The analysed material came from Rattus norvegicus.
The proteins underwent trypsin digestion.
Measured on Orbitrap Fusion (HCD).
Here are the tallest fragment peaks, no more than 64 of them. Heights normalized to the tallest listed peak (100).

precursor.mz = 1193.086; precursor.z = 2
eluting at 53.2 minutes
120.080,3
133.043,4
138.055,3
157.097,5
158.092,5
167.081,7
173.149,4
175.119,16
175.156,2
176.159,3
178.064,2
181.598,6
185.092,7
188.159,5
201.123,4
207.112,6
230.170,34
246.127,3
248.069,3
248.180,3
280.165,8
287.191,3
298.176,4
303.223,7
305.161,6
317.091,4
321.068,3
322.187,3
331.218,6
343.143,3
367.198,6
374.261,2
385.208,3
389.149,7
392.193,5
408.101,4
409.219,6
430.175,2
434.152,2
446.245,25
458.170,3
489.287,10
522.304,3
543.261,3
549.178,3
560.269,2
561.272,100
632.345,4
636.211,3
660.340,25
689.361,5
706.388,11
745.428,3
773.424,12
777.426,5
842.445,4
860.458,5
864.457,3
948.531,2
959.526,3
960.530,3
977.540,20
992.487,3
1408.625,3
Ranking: {"(+229.16)-TDDVISC(+57.02)C(+57.02)LDLSAPSISFR": "firm"}
Mods: a TMT 6/10/11-plex tag on the N-terminus, carbamidomethylation on C7 and carbamidomethylation on C8
Molecular formula: C98[13C]4H166N25[15N]O35S2
Intensity explained: 83%
Bond coverage: 14 of 18
Protein match: Ryanodine receptor 2 (Ryr2, B0LPN4)
Residues: 744-762
Protein's organism: Rattus norvegicus
Precursor neutral mass: 2384.157 Da
Order not shown by the fragments: C7-D10, P14-S15
Labelled peaks:
120.080	immonium F
133.043	immonium C(cam)
157.097	int. PS-CO
158.092	y1-NH3
167.081	int. PS-H2O
175.119	y1
185.092	int. PS
201.123	int. IS
230.170	intact tag
248.069	int. SC(+57.02)
280.165	int. PSI-H2O
298.176	int. PSI
303.223	a1
305.161	y2-NH3
321.068	int. C(+57.02)C(+57.02)
322.187	y2
331.218	b1
385.208	int. PSIS
389.149	int. C(+57.02)LD
392.193	y3-NH3
408.101	int. SC(+57.02)C(+57.02)
409.219	y3
434.152	int. C(+57.02)C(+57.02)L
446.245	b2
522.304	y4
543.261	b3-H2O
549.178	int. C(+57.02)C(+57.02)LD
561.272	b3
632.345	a4
660.340	b4
689.361	y6-NH3
706.388	y6
745.428	a5
773.424	b5
777.426	y7
842.445	b6-H2O
860.458	b6
864.457	y8
959.526	y9-H2O
960.530	y9-H2O iso1
977.540	y9
1408.625	b10